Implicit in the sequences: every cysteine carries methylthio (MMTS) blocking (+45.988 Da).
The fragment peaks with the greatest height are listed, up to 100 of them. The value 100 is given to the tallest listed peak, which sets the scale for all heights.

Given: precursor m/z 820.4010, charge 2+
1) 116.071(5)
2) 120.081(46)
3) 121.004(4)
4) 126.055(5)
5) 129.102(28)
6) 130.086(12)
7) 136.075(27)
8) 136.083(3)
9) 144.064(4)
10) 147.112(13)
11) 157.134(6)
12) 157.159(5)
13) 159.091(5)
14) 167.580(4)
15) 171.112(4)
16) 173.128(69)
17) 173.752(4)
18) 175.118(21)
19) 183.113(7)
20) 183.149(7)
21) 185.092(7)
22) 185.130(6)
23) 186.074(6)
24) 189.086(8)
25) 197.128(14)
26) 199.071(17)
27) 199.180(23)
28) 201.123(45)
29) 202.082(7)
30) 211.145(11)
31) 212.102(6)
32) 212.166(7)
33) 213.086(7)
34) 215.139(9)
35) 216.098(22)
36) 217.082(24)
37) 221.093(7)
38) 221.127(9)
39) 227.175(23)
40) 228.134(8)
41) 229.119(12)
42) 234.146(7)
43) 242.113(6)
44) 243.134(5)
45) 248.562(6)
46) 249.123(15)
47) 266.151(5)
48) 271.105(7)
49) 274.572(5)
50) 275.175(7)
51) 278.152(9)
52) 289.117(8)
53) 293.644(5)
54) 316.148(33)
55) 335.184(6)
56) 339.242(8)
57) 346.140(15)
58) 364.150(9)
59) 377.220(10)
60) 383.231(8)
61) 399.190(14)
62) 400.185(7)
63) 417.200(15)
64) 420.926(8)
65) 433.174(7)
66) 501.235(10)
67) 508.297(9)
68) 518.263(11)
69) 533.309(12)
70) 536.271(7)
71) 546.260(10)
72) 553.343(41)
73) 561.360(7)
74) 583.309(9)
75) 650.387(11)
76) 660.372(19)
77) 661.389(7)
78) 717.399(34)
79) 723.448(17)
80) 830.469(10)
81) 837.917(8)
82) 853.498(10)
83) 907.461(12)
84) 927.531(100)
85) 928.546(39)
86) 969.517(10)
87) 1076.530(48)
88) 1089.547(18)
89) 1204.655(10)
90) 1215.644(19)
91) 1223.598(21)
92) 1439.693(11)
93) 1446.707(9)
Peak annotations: 147.112 y1 | 278.152 y2 | 377.220 y3 | 660.372 y6 | 717.399 y7 | 830.469 y8 | 927.531 y9 | 1076.530 y10 | 1223.598 y11 | 201.123 b2 | 316.148 b3 | 417.200 b4 | 129.102 y1-H2O | 130.086 y1-NH3 | 183.113 b2-H2O | 399.190 b4-H2O | 546.260 b5-H2O | 173.128 a2 | 171.112 internal LG | 183.149 internal PL-CO | 185.092 internal PS | 189.086 internal DT-CO | 199.071 internal DT-H2O | 211.145 internal PL | 217.082 internal DT | 221.127 internal TF-CO | 229.119 internal LD | 242.113 internal GPS | 249.123 internal TF | 346.140 internal DTF-H2O | 364.150 internal DTF | 120.081 imm. F
Suggested sequence: SLDTFCPLGPSVVMK
Confidence: confident
Mods: only the fixed ones; Calculated monoisotopic mass: 1638.7820 Da; Mass error: +3.3 ppm; Explained intensity: 52%; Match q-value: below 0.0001; Source protein: Fumarylacetoacetate hydrolase domain-containing protein 2 isoform X1 (LOC103513913, A0A3Q0J781); Residues: 221-235; Organism: Diaphorina citri; Measured neutral mass: 1638.787 Da; Order not shown by the fragments: S1-L2, P10-V12

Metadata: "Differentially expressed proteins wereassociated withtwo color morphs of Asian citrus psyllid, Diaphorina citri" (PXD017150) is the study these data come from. The sample material stems from Diaphorina citri. Protein digestion was performed with trypsin. Instrument | Q Exactive.